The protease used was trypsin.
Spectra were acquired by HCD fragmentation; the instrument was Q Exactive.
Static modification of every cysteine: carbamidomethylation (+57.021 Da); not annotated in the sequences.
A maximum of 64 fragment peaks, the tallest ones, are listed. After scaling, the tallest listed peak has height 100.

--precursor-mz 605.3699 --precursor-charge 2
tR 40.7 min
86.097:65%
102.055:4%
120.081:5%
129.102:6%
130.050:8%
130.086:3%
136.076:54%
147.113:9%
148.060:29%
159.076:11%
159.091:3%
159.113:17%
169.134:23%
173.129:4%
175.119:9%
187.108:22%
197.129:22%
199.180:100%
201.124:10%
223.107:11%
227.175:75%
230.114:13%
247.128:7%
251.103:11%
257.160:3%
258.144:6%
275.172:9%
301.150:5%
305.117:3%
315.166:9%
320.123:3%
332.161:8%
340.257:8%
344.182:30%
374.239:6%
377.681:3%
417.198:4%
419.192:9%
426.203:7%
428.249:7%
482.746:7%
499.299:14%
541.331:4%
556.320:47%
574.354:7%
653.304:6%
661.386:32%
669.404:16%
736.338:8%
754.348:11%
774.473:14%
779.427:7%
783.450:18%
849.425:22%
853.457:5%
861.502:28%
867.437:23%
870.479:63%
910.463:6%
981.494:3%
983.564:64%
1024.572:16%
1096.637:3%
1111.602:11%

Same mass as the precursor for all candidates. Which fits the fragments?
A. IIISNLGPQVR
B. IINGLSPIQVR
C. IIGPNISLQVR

A, IIISNLGPQVR.

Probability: 99%
Ion assignments:
mz,ion
86.097,immonium L/I
173.129,int(IS-CO)
175.119,y1
199.180,a2
201.124,int(IS)
227.175,b2
257.160,y2-NH3
315.166,int(ISN)
340.257,b3
428.249,int(IISN)
499.299,y4
541.331,b5
556.320,y5
669.404,y6
783.450,y7
853.457,y8-NH3
870.479,y8
983.564,y9
1096.637,y10
Probable second peptide in the scan: VSYSISSLVQK, charge 2, m/z 605.84; its peaks: y1 147.113, b2 187.108, y2 275.172, y3 374.239, y5 574.354, y6 661.386, y7 774.473, y8 861.502, y9 1024.572, y10 1111.602